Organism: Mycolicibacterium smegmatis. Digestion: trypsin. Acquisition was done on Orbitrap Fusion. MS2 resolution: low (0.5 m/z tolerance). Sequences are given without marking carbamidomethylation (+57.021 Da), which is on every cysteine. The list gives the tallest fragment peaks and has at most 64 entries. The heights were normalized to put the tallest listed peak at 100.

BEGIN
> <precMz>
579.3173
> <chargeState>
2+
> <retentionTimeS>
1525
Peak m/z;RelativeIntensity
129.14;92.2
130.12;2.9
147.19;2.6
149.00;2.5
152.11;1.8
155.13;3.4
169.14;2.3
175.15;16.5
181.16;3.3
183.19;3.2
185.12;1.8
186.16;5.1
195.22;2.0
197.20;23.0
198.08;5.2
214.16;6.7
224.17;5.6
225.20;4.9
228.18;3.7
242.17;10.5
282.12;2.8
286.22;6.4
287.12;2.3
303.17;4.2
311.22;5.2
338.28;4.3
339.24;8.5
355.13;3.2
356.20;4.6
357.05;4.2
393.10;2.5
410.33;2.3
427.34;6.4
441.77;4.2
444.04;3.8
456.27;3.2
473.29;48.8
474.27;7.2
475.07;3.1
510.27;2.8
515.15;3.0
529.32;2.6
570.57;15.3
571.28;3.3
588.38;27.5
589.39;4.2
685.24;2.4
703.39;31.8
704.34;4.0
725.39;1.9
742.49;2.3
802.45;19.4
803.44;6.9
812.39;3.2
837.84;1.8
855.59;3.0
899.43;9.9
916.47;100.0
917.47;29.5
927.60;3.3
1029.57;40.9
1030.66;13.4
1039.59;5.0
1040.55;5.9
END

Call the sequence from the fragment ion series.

The 2+ precursor at m/z 579.3173 corresponds to a neutral mass of 1156.620 Da.

y series read C-terminus first; origin at water plus a proton (19.018):
y1 175.15: +156.13 = R
y2 303.17: +128.02 = K/Q
y4 473.29: +170.12 = maybe A + V, or G + L/I; order not shown
y5 588.38: +115.09 = D
y6 703.39: +115.01 = D
y7 802.45: +99.06 = V
y8 916.47: +114.02 = N
y9 1029.57: +113.10 = L/I
Taking the last y ion from MH+ leaves 128.06 = K/Q

b series (read from the N-terminus; start 1.007, a proton):
b2 242.17: +241.16 = maybe K/Q + L/I; order not shown
b3 356.20: +114.03 = N
b ion 742.49: +386.29 = unidentified residues
b ion 855.59: +113.10 = L/I
Remainder from the last b ion to MH+ minus water: 284.03 = maybe F + H, or H + M(+15.99), or K/Q + R; order not shown

b 742.49 plus y 473.29 differs from the neutral mass plus two protons by 57.15 = G

Record: peptide KINVDDGIQR, matched; mass 1156.620 Da, calculated. Caveat: nothing in these steps tells L from I or K from Q.

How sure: 99%
Explained peaks: 175.15 (y1) | 214.16 (a2) | 224.17 (b2-H2O) | 242.17 (b2) | 303.17 (y2) | 338.28 (b3-H2O) | 339.24 (b3-NH3) | 356.20 (b3) | 427.34 (a4) | 456.27 (y4-NH3) | 473.29 (y4) | 474.27 (y4+i) | 570.57 (precursor-H2O²⁺) | 571.28 (y5-NH3) | 588.38 (y5) | 589.39 (y5+i) | 703.39 (y6) | 704.34 (y6+i) | 725.39 (b7-NH3) | 742.49 (b7) | 802.45 (y7) | 803.44 (y7+i) | 855.59 (b8) | 899.43 (y8-NH3) | 916.47 (y8) | 917.47 (y8+i) | 1029.57 (y9) | 1030.66 (y9+i)